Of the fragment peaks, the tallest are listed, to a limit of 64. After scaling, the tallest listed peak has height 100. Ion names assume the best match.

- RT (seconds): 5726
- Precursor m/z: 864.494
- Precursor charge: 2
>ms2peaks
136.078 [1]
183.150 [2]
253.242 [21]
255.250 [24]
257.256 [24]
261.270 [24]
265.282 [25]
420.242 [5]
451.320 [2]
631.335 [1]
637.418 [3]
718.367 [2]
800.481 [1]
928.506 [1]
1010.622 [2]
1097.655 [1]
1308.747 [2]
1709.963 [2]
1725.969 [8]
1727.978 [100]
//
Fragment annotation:
m/z 451.320: y1
m/z 637.418: y3
m/z 800.481: y4
m/z 1010.622: y6
m/z 1097.655: y7
m/z 1308.747: y9
m/z 420.242: b1
m/z 631.335: b3
m/z 718.367: b4
m/z 928.506: b6
m/z 1727.978: precursor
m/z 136.078: Imm-Y
Proposed peptide: (+304.21)-DPNSPLYSVK(+304.21), 90%
PTMs: a TMTpro tag on the N-terminus and a TMTpro tag on K10 | Elemental formula: C66[13C]14H128N14[15N]4O23 | Monoisotopic mass: 1726.9751 Da | Intensity explained: 49% | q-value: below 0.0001 | Species: Cricetulus griseus | Observed mass: 1726.973 Da | Order taken from the database: P2-N3, P5-L6, S8-V9

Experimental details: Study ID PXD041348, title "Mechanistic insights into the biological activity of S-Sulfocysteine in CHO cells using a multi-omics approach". Origin (species): Cricetulus griseus. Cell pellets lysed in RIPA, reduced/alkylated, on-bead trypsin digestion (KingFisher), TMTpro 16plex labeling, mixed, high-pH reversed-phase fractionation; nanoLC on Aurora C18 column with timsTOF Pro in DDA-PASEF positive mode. The digest was prepared with trypsin. The instrument in this experiment was timsTOF Pro.